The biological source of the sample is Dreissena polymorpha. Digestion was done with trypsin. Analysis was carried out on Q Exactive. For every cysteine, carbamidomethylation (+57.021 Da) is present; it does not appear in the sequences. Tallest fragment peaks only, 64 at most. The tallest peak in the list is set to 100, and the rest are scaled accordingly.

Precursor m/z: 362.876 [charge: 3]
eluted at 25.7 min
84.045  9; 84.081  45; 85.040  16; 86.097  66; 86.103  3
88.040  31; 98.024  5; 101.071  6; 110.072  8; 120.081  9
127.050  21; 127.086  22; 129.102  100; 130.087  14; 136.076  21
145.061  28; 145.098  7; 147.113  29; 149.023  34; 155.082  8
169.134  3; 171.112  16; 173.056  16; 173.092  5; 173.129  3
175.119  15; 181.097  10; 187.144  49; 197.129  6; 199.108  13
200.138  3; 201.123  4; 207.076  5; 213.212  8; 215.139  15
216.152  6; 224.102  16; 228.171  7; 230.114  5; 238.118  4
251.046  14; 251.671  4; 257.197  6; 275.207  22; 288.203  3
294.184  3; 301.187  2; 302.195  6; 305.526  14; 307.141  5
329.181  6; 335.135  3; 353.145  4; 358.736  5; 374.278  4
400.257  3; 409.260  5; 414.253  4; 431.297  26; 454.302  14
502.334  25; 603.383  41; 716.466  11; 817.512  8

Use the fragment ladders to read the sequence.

The precursor has m/z 362.876 and charge 3+, which gives a neutral mass of 1085.606 Da.

y ladder from the C-terminus, baseline water + proton = 19.018:
y1 147.113: +128.095 = K
y2 275.207: +128.094 = K
y3 374.278: +99.071 = V
y4 431.297: +57.019 = G
y5 502.334: +71.037 = A
y6 603.383: +101.049 = T
y7 716.466: +113.083 = L/I
y8 817.512: +101.046 = T
From the last y ion to the whole peptide (MH+): 269.10 = residues left unassigned

Together the steps give [269.10]TLTAGVKK, with each open stretch written as its mass. L = Leu or Ile.

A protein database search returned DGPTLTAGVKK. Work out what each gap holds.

269.10 = DGP (calculated 269.101)
Calculated mass 1085.608 Da; observed 1085.606 Da.

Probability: 99%
Annotated peaks:
imm K-NH3 84.081
imm L/I 86.097
a1 88.040
y1-H2O 129.102
y1-NH3 130.087
a2 145.061
y1 147.113
b2 173.056
y4++ 216.152
int TAG 230.114
y5++ 251.671
y2-H2O 257.197
y2 275.207
y6++ 302.195
y9+++ 305.526
int TAGV 329.181
b4-H2O 353.145
y7++ 358.736
y3 374.278
y8-H2O++ 400.257
y8++ 409.260
y4 431.297
y5 502.334
y6 603.383
y7 716.466
y8 817.512